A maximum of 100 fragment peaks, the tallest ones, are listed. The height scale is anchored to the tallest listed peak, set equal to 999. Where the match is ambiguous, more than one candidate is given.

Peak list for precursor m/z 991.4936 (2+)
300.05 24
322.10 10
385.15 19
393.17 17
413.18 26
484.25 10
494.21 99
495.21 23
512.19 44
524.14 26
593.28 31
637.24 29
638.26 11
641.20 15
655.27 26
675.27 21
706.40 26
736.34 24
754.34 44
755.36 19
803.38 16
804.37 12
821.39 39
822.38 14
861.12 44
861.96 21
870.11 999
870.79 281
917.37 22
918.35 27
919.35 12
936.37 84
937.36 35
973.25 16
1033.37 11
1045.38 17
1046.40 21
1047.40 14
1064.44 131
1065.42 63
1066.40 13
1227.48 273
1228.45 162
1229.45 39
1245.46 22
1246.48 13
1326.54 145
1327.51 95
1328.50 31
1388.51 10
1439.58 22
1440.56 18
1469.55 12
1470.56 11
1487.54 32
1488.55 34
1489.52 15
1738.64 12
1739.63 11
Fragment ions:
mz,ion
393.17,y3+ +AFR
494.21,y4+ +T
593.28,y5+ +V
706.40,y6+ +L
821.39,y7+ +D
936.37,y8+ +D
1064.44,y9+ +Q
1227.48,y10+ +Y
1326.54,y11+ +V
1439.58,y12+ +I
870.11,y15++ +PSD
655.27,b6+
754.34,b7+ +V
917.37,b8+ +Y
1487.54,b13+
918.35,y8-H2O+
1046.40,y9-H2O+
524.14,b5-H2O+
637.24,b6-H2O+
736.34,b7-H2O+
495.21,y4+ isotope
638.26,b6-H2O+ isotope
755.36,b7+ isotope
822.38,y7+ isotope
937.36,y8+ isotope
1065.42,y9+ isotope
1228.45,y10+ isotope
1327.51,y11+ isotope
1440.56,y12+ isotope
1488.55,b13+ isotope
Peptide matches:
- EIPSDIVYQDDLVTAFR isolated at M+1 [90%]
PTMs: none; Matched intensity: 76%; Backbone bonds with an ion: 11 of 16; Precursor neutral mass: 1980.973 Da (M+1 peak)

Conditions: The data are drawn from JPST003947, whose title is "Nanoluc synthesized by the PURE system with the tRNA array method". Conditions of this sample: material: in vitro translated Nanoluc protein. Proteins were subjected to digestion with trypsin. These are CID spectra acquired on LTQ Orbitrap Velos. The fragment scans are low resolution (about ±0.5 m/z).